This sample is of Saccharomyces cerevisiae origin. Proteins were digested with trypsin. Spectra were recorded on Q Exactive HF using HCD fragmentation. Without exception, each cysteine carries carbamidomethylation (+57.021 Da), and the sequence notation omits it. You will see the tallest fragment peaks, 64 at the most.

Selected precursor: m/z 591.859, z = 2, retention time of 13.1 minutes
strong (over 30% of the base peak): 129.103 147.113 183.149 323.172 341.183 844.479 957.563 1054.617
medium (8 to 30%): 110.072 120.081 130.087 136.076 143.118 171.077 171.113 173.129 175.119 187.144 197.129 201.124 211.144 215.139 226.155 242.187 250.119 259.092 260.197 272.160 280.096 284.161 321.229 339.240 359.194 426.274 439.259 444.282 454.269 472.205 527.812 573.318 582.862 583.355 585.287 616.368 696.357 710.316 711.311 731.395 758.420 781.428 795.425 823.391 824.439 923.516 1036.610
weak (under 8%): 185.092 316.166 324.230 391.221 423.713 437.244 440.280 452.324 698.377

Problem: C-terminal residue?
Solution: Residue: lysine (K).

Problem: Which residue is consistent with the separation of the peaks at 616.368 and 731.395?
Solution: The match is aspartate (D): gap 115.027, residue mass 115.027.

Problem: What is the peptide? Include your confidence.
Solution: {"KPIIDQEVLK": "99%"}

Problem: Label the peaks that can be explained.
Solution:
- y1-H2O, 129.10
- y9, 1054.62
- y7, 844.48
- y1, 147.11
- y8, 957.56
- b8, 923.52
- y9^2, 527.81
- y6, 731.40
- y2, 260.20
- y1-NH3, 130.09
- y5, 616.37
- int(PIIDQE), 696.36
- b2, 226.16
- b9, 1036.61
- y2-H2O, 242.19
- b3-H2O, 321.23
- b3, 339.24
- int(PIID), 439.26
- int(DQEV), 472.21
- int(PII), 324.23
- b4, 452.32

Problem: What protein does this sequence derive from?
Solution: Glutamine--tRNA ligase (GLN4, P13188), residues 167 to 176.

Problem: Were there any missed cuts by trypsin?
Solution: None present.

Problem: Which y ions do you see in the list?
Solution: y1, y2, y5, y6, y7, y8 and y9.

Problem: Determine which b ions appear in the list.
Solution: b2, b3, b4, b8 and b9.